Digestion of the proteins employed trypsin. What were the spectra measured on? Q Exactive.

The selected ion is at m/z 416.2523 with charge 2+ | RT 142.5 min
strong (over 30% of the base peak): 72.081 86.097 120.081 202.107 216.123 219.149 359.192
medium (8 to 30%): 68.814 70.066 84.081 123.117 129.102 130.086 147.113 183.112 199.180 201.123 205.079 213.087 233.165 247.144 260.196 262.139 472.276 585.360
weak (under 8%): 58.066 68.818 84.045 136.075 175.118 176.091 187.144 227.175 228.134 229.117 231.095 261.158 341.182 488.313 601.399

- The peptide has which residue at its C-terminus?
  That is lysine (K).

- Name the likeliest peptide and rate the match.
  VFILPDK, probability 0.99

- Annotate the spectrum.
  P immonium: 70.066
V immonium: 72.081
K-17 immonium: 84.081
L/I immonium: 86.097
F immonium: 120.081
y(1)-18: 129.102
y(1)-17: 130.086
y(1): 147.113
int. IL-28: 199.180
int. PD: 213.087
a(2): 219.149
int. IL: 227.175
int. FI-28: 233.165
b(2): 247.144
int. FI: 261.158
y(2): 262.139
y(3)-18: 341.182
y(3): 359.192
y(4): 472.276
y(5): 585.360

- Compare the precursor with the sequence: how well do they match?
  Error in ppm: -0.2 (calculated m/z 416.2524).

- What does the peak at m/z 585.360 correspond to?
  The signal at m/z 585.360 corresponds to y(5), namely the last 5 residues (ILPDK), charge 1+.

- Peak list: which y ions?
  y1, y2, y3, y4 and y5.